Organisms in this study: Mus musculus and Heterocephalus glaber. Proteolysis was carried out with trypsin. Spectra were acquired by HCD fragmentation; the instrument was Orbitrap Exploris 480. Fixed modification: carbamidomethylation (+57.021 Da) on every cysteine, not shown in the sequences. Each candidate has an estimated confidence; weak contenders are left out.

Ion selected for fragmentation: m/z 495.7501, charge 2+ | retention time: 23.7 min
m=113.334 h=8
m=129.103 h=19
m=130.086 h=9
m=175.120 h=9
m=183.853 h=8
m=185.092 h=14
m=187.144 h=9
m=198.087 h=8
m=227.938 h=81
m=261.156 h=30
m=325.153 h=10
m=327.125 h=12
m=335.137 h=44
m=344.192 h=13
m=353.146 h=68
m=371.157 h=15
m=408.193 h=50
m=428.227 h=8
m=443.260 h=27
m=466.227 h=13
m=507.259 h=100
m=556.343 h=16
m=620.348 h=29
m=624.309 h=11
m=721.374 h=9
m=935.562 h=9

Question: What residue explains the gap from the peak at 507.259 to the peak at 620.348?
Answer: A gap of 113.089 fits leucine or isoleucine (L/I), residue mass 113.084.

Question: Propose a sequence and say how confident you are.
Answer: (-17.03)-QGTTLVM(+15.99)NK - 0.99

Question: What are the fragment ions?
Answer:
y4: 507.259
b4-H2O: 353.146
y3: 408.193
y2: 261.156
y5: 620.348
y4-CH4SO: 443.260
y1-H2O: 129.103
y5-CH4SO: 556.343
b4: 371.157
b5-H2O: 466.227
y3-CH4SO: 344.192
y1-NH3: 130.086

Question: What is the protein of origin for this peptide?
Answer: Glutathione synthetase (Gss, P51855, Mus musculus), residues 435 to 443 (other genes whose proteins hold it: 1).

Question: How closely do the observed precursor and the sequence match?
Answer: From the calculated m/z, 495.7499, an error of +0.5 ppm follows.

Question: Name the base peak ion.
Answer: The identity of the m/z 507.259 peak is y4: the last 4 residues (VMNK), charge 1+.